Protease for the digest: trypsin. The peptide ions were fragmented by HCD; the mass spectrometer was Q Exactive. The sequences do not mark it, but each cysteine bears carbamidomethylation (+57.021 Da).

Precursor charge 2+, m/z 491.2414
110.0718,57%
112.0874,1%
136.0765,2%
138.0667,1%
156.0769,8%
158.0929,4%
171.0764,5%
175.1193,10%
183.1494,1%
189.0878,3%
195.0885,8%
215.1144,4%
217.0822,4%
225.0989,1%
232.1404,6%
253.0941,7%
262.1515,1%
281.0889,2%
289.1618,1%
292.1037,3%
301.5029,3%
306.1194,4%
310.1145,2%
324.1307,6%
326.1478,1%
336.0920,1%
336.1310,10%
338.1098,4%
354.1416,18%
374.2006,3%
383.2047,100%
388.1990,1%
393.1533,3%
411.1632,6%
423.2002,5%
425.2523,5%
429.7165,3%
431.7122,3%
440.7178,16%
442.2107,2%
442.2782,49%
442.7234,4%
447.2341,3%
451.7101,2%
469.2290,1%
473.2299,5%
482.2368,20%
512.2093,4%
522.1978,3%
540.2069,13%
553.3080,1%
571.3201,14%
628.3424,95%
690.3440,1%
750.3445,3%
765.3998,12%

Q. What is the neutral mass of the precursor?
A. First m/z − 1.00728, then × 2: 980.468 Da.

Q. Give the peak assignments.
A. 175.12 -> y1, 232.14 -> y2, 442.28 -> y4, 571.32 -> y5, 628.34 -> y6, 765.40 -> y7, 383.20 -> y7^2, 440.72 -> y8^2, 217.08 -> b2, 354.14 -> b3, 411.16 -> b4, 540.21 -> b5, 750.34 -> b7, 158.09 -> y1-NH3, 215.11 -> y2-NH3, 425.25 -> y4-NH3, 553.31 -> y5-H2O, 374.20 -> y7-H2O^2, 431.71 -> y8-H2O^2, 336.13 -> b3-H2O, 393.15 -> b4-H2O, 522.20 -> b5-H2O, 189.09 -> a2, 326.15 -> a3, 512.21 -> a5, 482.24 -> precursor-H2O^2, 195.09 -> int HG, 225.10 -> int DH-CO, 253.09 -> int DH, 306.12 -> int HGE-H2O, 310.11 -> int DHG, 324.13 -> int HGE, 110.07 -> imm. H, 112.09 -> imm. R-NH3

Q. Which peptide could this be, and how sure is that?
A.
- TDHGEPIGR	99%

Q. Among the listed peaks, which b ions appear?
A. b2, b3, b4, b5 and b7.

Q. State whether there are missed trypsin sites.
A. No missed cleavages.

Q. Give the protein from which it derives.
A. Heat shock cognate protein HSP 90-beta (HSP90AB1, Q04619, Gallus gallus), residues 169 to 177.

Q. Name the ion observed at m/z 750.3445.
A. You are looking at b7 at m/z 750.3445, which corresponds to the first 7 residues (TDHGEPI), charge 1+.